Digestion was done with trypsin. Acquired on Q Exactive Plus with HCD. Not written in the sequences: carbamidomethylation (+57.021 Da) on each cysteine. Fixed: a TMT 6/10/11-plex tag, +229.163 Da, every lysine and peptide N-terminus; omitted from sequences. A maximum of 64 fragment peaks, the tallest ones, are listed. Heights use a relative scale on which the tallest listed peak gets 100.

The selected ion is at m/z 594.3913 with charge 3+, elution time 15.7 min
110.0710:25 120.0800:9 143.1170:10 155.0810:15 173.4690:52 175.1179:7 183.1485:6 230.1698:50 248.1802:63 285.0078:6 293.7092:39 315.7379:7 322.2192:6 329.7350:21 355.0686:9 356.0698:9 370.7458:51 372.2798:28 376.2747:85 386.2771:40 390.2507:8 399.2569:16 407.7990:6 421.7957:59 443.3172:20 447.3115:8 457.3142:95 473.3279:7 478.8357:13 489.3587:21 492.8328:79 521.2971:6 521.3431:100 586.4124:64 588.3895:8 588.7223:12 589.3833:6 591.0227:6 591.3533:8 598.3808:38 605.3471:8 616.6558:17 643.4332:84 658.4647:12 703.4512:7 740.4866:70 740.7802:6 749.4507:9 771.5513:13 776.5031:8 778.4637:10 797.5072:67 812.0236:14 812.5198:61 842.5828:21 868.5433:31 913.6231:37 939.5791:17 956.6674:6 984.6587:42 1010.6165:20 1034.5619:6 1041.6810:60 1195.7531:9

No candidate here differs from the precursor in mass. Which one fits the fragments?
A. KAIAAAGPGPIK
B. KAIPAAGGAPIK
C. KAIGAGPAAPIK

It's A: KAIAAAGPGPIK. Looking at matched b and y ions, we get 28 for A, 12 for B and 12 for C.

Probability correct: 0.99
Peak identities: 155.0810 GP internal; 230.1698 whole tag; 293.7092 y3^2; 322.2192 y4^2; 329.7350 b2^2; 370.7458 y5^2; 376.2747 y1; 386.2771 b3^2; 399.2569 y6^2; 421.7957 b4^2; 457.3142 b5^2; 489.3587 y2; 492.8328 b6^2; 521.3431 b7^2; 586.4124 y3; 588.3895 p-H2O^3; 588.7223 p-H2O^3 iso1; 598.3808 b9^2; 643.4332 y4; 658.4647 b2; 703.4512 b11^2; 740.4866 y5; 771.5513 b3; 797.5072 y6; 842.5828 b4; 868.5433 y7; 913.6231 b5; 939.5791 y8; 956.6674 a6; 984.6587 b6; 1010.6165 y9; 1041.6810 b7; 1195.7531 b9